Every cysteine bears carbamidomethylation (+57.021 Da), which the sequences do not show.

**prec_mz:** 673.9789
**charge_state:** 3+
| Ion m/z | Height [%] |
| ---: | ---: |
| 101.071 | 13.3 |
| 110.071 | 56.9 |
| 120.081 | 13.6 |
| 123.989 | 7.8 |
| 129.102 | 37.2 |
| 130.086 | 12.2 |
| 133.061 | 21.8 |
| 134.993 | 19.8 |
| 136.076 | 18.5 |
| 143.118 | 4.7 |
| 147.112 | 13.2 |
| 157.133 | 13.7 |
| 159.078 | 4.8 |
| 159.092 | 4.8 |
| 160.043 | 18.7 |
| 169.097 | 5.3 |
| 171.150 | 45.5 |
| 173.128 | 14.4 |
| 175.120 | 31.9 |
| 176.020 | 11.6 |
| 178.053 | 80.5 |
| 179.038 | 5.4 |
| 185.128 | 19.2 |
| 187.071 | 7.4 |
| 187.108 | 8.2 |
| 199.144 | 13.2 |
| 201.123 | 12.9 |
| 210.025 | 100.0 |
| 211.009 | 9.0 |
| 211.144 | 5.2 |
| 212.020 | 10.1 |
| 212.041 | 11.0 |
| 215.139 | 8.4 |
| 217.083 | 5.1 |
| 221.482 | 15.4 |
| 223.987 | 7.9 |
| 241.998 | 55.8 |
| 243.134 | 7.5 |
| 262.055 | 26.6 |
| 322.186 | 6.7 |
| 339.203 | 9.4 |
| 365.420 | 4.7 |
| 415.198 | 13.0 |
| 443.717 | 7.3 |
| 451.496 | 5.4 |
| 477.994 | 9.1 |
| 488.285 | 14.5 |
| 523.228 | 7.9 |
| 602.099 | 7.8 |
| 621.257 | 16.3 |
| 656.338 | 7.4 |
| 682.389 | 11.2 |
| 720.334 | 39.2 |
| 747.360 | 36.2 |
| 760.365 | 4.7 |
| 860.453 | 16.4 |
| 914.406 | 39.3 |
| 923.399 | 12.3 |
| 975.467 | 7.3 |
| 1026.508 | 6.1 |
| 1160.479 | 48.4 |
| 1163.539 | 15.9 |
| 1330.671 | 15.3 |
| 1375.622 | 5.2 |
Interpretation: DGRYEVHGMDIGSDAIER
Confidence: confident, 99%
Modifications: none
Molecular formula: C83H130N26O31S
Calculated monoisotopic mass: 2018.9116 Da
Intensity explained: 32%
Backbone bonds with an ion: 9 of 17
Measured neutral mass: 2018.915 Da
Order not shown by the fragments: D1-E5, G12-D14, A15-E17
Peak labels: {"Imm-H": 110.071, "Imm-Y": 136.076, "y1": 175.120, "y4": 488.285, "b9++": 523.228, "b5": 621.257, "b6": 720.334, "y7": 747.360, "y8": 860.453, "b8": 914.406, "b17++": 923.399, "y9": 975.467, "b10": 1160.479, "y11": 1163.539}

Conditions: Protease: trypsin. Spectra were acquired on Orbitrap Fusion. Processing: isotope clusters collapsed and converted to charge 1; other peaks left as measured.